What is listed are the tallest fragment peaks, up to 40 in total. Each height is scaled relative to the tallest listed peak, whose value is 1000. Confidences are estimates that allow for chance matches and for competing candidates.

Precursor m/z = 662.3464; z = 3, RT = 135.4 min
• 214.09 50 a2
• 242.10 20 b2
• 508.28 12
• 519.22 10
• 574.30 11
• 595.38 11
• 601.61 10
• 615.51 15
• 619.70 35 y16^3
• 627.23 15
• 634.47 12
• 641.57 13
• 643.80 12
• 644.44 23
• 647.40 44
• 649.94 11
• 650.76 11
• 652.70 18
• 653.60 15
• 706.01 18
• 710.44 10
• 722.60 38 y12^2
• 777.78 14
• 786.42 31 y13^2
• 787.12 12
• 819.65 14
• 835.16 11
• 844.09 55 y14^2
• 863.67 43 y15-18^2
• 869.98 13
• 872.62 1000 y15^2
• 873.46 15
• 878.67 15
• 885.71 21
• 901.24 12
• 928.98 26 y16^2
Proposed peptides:
1. (cam)-AIGDQLTC(cam)IFVDHGLLR (medium)

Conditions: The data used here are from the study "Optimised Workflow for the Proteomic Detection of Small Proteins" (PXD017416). Material from Bacillus subtilis subsp. subtilis str. 168 was analysed. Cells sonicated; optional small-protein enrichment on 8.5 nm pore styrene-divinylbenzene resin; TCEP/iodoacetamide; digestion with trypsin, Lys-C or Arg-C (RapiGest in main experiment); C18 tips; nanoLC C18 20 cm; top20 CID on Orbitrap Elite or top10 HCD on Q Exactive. Recorded for this sample: strain: 168 trp+; material: cells; extract: trypsin digest; method: LTQ Orbitrap Elite, CID. Enzymatic digestion was performed using trypsin. Fragmentation mode: CID. Expect fragment mass errors of up to 0.5 m/z.